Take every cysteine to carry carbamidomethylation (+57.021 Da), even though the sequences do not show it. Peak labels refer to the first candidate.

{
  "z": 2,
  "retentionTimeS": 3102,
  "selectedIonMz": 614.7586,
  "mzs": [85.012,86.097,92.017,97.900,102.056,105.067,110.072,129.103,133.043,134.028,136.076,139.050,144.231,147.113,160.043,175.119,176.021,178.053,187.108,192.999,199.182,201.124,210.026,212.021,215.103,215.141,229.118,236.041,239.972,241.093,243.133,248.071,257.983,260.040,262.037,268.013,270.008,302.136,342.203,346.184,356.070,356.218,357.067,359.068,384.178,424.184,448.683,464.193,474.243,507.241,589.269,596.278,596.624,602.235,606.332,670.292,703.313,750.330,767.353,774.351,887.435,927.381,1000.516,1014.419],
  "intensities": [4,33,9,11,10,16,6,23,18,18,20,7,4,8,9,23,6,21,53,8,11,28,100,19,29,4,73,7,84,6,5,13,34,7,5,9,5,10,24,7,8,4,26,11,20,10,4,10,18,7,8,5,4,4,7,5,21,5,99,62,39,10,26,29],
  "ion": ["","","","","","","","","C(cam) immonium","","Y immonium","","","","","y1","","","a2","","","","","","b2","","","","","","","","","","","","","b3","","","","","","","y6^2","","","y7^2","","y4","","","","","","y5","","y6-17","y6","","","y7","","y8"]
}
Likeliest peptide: DVSCPYCTAR 0.99
Modifications: only the fixed ones
Precursor error: +1.1 ppm
Intensity explained: 28%
Cleavages seen: 6 of 9
Measured neutral mass: 1227.503 Da
Likely interfering peptide: VEIIANDQGNR, 2+, precursor 614.82. Ions: b2 229.118, b3 342.203, y3 346.184, y4 474.243, y5 589.269, y6 703.313, y7 774.351, y8 887.435, y9 1000.516

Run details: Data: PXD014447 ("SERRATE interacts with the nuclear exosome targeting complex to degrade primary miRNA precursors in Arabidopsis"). Origin (species): Arabidopsis thaliana. Cleavage enzyme: trypsin. MS/MS acquired on Q Exactive.